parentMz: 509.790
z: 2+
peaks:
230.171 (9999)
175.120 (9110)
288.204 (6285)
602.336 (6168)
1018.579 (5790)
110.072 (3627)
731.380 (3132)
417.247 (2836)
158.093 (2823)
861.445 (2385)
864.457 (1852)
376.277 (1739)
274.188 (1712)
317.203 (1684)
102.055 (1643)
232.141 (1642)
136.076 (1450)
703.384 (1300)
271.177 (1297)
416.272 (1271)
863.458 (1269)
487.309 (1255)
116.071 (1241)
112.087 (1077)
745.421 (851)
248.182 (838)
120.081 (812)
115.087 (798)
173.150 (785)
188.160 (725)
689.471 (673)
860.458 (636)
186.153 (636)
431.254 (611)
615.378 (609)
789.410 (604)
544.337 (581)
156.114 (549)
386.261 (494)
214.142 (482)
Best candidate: [TMT6plex]-SVADELR (0.98)
PTMs: a TMT 6/10/11-plex tag on the N-terminus
Theoretical neutral mass: 1017.5658 Da
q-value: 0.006
Neutral mass: 1017.565 Da
Stretches of unproven order: none
Fragment assignments: imm(E) = 102.06, imm(R-NH3) = 112.09, y1-NH3+ = 158.09, y1+ = 175.12, cleaved tag = 230.17, y2-NH3+ = 271.18, y2+ = 288.20, b1+ = 317.20, b2+ = 416.27, y3+ = 417.25, b3+ = 487.31, b4+ = 602.34, a5+ = 703.38, b5+ = 731.38, prec+ = 1018.58

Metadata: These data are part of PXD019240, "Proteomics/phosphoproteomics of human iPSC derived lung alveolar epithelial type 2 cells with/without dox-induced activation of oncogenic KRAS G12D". The sample under study is from Homo sapiens. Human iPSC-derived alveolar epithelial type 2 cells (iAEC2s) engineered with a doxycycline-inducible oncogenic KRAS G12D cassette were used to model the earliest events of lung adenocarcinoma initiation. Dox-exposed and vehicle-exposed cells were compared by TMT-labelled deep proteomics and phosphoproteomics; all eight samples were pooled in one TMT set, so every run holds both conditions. The proteins had been digested by trypsin. Instrument of acquisition: Q Exactive HF-X. Fragment m/z values are singly charged equivalents where a charge could be assigned, and as recorded otherwise.